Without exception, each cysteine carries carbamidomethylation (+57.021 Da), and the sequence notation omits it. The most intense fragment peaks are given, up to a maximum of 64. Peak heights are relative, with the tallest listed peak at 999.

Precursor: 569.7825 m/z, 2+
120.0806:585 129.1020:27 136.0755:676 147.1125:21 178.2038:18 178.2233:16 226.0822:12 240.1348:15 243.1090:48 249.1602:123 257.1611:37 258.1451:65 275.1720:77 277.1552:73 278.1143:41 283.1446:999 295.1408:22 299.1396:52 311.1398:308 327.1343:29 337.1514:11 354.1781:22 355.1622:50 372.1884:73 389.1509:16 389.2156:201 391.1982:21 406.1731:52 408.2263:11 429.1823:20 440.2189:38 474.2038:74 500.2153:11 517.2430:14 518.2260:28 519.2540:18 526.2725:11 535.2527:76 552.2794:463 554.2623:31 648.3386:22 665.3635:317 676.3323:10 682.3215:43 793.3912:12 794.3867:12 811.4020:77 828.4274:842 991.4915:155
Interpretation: FYYIYNQK
Chance of being right: 99%
Other possibilities: none found
Mods: none | Molecular formula: C57H75N11O14 | Theoretical neutral mass: 1137.5495 Da | Residues whose order the peaks leave open: none
Fragment matches:
- 147.1125: y1
- 275.1720: y2
- 389.2156: y3
- 552.2794: y4
- 665.3635: y5
- 828.4274: y6
- 991.4915: y7
- 311.1398: b2
- 474.2038: b3
- 129.1020: y1-H2O
- 257.1611: y2-H2O
- 258.1451: y2-NH3
- 372.1884: y3-NH3
- 535.2527: y4-NH3
- 648.3386: y5-NH3
- 811.4020: y6-NH3
- 283.1446: a2
- 243.1090: internal NQ
- 249.1602: internal YI-CO
- 277.1552: internal YI
- 278.1143: internal YN
- 299.1396: internal YY-CO
- 327.1343: internal YY
- 391.1982: internal IYN
- 406.1731: internal YNQ
- 440.2189: internal YYI
- 519.2540: internal IYNQ
- 554.2623: internal YIYN
- 120.0806: imm. F
- 136.0755: imm. Y

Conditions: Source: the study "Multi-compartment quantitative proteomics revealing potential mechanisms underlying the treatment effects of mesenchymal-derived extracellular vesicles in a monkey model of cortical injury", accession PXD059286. Species sampled: Macaca mulatta. Conditions of this sample: material: depleted plasma; health: cortical injury of primary motor cortex; time: 14 days after injury (before second infusion). The sample was digested using trypsin. The spectra come from Orbitrap Fusion Lumos, and fragmentation was by HCD.